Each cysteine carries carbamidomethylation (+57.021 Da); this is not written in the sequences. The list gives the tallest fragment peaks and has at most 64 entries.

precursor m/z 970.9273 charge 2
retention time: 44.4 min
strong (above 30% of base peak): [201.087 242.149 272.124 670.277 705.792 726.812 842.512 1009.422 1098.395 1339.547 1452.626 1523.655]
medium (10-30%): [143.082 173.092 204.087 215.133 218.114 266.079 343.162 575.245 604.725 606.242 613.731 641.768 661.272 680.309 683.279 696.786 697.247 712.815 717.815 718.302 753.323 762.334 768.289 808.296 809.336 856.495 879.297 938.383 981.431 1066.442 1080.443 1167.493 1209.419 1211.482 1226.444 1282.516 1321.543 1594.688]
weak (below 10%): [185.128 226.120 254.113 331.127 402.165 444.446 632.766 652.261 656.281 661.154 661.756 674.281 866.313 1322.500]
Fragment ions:
y3+ +AAG 218.114
b2+ +LQ 242.149
b6+ 680.309
b7+ +E 809.336
b8+ +E 938.383
b9+ +A 1009.422
b10+ +G 1066.442
b11+ +T 1167.493
b13+ +GD 1339.547
b13++ 670.277
b14+ +L 1452.626
b14++ 726.812
b15+ +A 1523.655
b15++ 762.334
b16+ +A 1594.688
b11-H2O++ 575.245
b13-H2O+ 1321.543
b13-NH3+ 1322.500
b13-H2O++ 661.272
b13-NH3++ 661.756
b14-H2O++ 717.815
b14-NH3++ 718.302
b15-H2O++ 753.323
a9+ 981.431
int. AA 143.082
int. EA-CO 173.092
int. LA 185.128
int. EA 201.087
int. AAE-H2O 254.113
int. AAE 272.124
int. GTGD 331.127
int. AAEA 343.162
Proposed peptide: LQN(deam)GEHEEAGTGDLAAEAAG (very likely, 90%)
Modified residues: deamidation on N3
Mass error: +0.3 ppm
Matched intensity: 59%
Bonds covered: 12 of 19
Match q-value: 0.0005
Protein match: Guanylyl cyclase-activating protein 1 (Guca1a, P43081)
Position in protein: 183-202
Measured neutral mass: 1939.840 Da
Residues whose order the peaks leave open: L1-Q2, N3-H6, G12-D13, A18-G20

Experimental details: The study's record names Bos taurus and Mus musculus. Recorded for this sample: material: retina serial section; section number: 2. Peptides were generated by digestion with trypsin. These are HCD spectra acquired on Q Exactive HF.